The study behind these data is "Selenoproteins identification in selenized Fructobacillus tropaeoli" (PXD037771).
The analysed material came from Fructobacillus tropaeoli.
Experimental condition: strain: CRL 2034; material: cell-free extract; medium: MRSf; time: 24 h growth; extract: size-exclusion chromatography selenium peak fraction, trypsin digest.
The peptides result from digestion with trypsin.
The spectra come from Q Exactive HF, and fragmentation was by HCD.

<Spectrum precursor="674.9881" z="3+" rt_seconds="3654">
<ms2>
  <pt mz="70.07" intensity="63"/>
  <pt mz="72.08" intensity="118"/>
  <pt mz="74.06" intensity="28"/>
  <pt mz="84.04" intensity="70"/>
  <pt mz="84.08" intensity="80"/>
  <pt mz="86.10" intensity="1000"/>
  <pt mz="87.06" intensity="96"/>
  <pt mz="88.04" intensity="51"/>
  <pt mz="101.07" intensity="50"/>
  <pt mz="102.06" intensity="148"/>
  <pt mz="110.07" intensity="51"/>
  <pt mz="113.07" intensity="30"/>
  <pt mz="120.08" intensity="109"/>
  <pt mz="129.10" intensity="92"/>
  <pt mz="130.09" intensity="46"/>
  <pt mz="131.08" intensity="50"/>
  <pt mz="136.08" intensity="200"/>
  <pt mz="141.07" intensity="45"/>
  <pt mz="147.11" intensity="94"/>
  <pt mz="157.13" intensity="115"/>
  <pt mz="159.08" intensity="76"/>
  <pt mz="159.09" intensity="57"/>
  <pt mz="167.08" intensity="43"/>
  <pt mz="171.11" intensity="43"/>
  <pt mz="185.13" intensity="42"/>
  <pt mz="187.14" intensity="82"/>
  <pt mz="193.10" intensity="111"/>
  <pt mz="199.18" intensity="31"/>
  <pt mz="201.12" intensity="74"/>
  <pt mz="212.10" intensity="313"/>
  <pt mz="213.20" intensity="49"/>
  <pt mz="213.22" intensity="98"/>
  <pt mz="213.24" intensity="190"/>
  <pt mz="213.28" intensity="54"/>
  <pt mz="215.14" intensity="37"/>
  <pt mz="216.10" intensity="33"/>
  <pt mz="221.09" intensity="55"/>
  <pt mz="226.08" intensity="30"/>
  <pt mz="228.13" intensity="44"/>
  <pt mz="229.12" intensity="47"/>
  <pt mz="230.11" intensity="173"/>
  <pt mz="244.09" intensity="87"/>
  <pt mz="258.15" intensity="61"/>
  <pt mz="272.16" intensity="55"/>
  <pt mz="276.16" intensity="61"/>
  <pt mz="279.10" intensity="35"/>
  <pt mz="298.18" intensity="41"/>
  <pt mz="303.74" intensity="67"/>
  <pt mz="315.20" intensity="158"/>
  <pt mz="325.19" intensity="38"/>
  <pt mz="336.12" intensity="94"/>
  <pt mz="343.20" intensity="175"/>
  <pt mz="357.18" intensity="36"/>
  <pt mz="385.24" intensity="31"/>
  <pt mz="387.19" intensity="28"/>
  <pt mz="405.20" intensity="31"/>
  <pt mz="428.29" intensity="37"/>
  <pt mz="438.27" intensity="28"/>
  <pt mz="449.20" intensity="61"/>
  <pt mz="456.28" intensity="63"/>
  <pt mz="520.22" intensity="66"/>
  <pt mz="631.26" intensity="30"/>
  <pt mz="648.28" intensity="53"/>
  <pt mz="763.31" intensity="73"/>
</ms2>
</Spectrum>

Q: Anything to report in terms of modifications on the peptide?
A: No modifications to list.

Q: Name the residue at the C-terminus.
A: Residue: lysine (K).

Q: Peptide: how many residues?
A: The peptide is 18 residues long.

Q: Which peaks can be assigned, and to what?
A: 74.06 y1++ | 84.04 immonium E-H2O | 84.08 immonium K-NH3 | 86.10 immonium L/I | 87.06 immonium N | 88.04 immonium D | 101.07 immonium Q | 102.06 immonium E | 129.10 y1-H2O | 130.09 y1-NH3 | 131.08 a2 | 136.08 immonium Y | 141.07 b2-H2O | 147.11 y1 | 157.13 AI-CO internal | 159.08 b2 | 171.11 LG internal | 185.13 AI internal | 193.10 GY-CO internal | 201.12 DL-CO internal | 212.10 b3-H2O | 216.10 NE-CO internal | 221.09 GY internal | 226.08 NE-H2O internal | 228.13 LN internal | 229.12 DL internal | 230.11 b3 | 244.09 NE internal | 258.15 y2-H2O | 272.16 SAI internal | 276.16 y2 | 279.10 YD internal | 315.20 a4 | 325.19 b4-H2O | 336.12 GYD internal | 343.20 b4 | 357.18 LNE internal | 385.24 SAIL internal | 387.19 y3-H2O | 405.20 y3 | 428.29 a5 | 438.27 b5-H2O | 449.20 LGYD internal | 456.28 b5 | 520.22 y4 | 631.26 y5-NH3 | 648.28 y5 | 763.31 y6

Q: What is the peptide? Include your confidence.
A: ASAILGYDLNELDQDEEK
ID confidence: 0.99

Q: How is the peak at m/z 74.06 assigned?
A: m/z 74.06: y1++, the last residue (K), charge 2+.